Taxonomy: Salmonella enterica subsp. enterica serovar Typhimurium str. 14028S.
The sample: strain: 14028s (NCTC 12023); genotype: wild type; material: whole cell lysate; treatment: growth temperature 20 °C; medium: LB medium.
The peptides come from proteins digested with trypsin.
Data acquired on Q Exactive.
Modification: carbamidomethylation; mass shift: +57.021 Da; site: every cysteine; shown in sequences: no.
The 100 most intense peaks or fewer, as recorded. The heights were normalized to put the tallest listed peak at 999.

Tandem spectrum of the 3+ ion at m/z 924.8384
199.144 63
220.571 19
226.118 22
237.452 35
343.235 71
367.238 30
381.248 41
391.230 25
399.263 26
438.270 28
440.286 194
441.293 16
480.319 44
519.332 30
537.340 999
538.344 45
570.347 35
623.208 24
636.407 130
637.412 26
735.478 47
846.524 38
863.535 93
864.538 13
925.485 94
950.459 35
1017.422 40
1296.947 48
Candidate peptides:
* VVVSLGPQGALGIDSENCIQVVPPPVK [90%]
Elemental formula: C123H206N32O38S; Share of listed intensity explained: 79%; Bonds covered: 7 of 26; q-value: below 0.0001
Peak identities: 343.235 = y3; 440.286 = y4; 537.340 = y5; 636.407 = y6; 735.478 = y7; 863.535 = y8; 199.144 = b2; 367.238 = b4-H2O; 480.319 = b5-H2O; 226.118 = internal PQ; 399.263 = internal VVSL; 441.293 = y4 iso1; 538.344 = y5 iso1; 637.412 = y6 iso1; 864.538 = y8 iso1